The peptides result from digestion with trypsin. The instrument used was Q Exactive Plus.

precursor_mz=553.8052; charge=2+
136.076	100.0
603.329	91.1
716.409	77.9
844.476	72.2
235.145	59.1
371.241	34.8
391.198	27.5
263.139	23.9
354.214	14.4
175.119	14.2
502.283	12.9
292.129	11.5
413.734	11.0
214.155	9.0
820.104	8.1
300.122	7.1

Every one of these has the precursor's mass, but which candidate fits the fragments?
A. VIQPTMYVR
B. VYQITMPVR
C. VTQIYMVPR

B, peptide VYQITMPVR.

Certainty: confident
Fragment assignments: Imm-Y = 136.076 | y(1) = 175.119 | a(2) = 235.145 | b(2) = 263.139 | int YQ = 292.129 | y(3)-NH3 = 354.214 | y(3) = 371.241 | b(3) = 391.198 | y(7)-H2O^2+ = 413.734 | y(4) = 502.283 | y(5) = 603.329 | y(6) = 716.409 | y(7) = 844.476